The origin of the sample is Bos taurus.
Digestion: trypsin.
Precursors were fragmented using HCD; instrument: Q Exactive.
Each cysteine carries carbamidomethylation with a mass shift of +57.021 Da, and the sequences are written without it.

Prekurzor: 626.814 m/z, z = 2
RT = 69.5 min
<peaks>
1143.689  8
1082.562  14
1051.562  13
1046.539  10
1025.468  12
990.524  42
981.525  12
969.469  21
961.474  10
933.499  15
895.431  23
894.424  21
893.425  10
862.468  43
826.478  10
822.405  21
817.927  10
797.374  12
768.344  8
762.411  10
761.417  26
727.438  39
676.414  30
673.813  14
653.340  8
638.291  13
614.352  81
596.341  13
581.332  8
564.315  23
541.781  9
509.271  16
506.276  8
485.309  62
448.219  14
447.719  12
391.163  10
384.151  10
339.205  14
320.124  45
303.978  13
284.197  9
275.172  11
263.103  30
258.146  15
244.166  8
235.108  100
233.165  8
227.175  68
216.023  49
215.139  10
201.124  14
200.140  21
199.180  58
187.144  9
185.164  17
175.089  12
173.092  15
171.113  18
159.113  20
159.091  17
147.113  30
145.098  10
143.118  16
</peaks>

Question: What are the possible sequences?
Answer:
- DFGATFEPLQK (prob. 99%)

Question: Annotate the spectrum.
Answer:
235.108  a2
614.352  y5
485.309  y4
320.124  b3
862.468  y7
990.524  y9
263.103  b2
147.113  y1
761.417  y6
258.146  y2-NH3
933.499  y8
339.205  int PLQ
596.341  y5-H2O
275.172  y2
391.163  b4

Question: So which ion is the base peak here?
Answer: Peak at m/z 235.108, assigned a2: the first 2 residues (DF), charge 1+, minus CO.